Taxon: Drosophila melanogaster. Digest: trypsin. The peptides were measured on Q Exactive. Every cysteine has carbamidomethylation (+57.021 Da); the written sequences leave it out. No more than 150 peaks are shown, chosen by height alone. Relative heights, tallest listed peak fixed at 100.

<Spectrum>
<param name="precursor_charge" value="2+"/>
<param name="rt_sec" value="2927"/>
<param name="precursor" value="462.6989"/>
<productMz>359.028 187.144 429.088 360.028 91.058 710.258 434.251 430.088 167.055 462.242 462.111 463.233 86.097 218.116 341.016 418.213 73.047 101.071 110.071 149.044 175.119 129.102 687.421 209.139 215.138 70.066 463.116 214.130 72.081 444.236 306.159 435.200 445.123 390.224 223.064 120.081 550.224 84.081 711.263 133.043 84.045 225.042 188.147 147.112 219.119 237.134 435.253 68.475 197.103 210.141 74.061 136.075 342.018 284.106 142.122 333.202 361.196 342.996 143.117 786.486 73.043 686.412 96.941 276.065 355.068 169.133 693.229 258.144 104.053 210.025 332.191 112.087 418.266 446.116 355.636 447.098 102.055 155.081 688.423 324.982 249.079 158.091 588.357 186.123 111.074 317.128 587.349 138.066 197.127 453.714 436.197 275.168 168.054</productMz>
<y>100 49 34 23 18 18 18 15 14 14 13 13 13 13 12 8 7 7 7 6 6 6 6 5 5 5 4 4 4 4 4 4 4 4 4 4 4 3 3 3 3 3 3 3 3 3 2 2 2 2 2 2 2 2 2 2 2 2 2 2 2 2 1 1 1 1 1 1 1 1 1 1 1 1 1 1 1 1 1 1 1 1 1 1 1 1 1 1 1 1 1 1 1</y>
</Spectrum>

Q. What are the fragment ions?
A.
74.061,a1
84.045,imm E-H2O
86.097,imm L/I
102.055,imm E
104.053,imm M
112.087,imm R-NH3
133.043,imm C(cam)
158.091,y1-NH3
175.119,y1
187.144,a2
188.147,a2 isotope
197.127,b2-H2O
215.138,b2
306.159,y2
355.636,y5²⁺
435.200,y3
550.224,y4
693.229,y5-NH3
710.258,y5
711.263,y5 isotope

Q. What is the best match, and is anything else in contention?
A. TICDEMR
Confidence in the match: 99%

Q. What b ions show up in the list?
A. b2.

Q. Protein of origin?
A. Terribly reduced optic lobes, isoform BD (trol, A0ACD4DAU3), residues 419 to 425.